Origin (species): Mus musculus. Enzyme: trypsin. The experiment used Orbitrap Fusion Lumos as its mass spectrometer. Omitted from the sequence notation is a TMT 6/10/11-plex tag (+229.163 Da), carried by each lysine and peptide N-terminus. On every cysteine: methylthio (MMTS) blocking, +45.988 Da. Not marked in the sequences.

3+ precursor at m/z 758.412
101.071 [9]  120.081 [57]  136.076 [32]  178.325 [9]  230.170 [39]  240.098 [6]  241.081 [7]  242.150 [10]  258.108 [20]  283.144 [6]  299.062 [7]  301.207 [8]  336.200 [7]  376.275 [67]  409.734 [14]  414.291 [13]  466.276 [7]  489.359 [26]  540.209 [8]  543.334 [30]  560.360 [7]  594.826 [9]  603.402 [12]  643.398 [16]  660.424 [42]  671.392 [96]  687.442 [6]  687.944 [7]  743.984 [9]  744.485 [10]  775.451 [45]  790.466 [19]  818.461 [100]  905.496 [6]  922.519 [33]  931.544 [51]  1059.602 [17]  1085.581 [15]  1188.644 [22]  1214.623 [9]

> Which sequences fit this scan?
ALEQFLQEYFDGNLK
Match confidence: 99%

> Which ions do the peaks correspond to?
376.275 = y_1, 489.359 = y_2, 603.402 = y_3, 660.424 = y_4, 775.451 = y_5, 922.519 = y_6, 1085.581 = y_7, 1214.623 = y_8, 301.207 = b_1, 414.291 = b_2, 543.334 = b_3, 671.392 = b_4, 818.461 = b_5, 931.544 = b_6, 1059.602 = b_7, 1188.644 = b_8, 643.398 = y_4-NH3, 905.496 = y_6-NH3, 790.466 = a_5, 240.098 = internal EQ-H2O, 242.150 = internal LQ, 258.108 = internal EQ, 101.071 = imm(Q), 120.081 = imm(F), 136.076 = imm(Y), 230.170 = tag ion

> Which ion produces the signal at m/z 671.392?
The identity of the m/z 671.392 peak is b_4: the first 4 residues (ALEQ), charge 1+.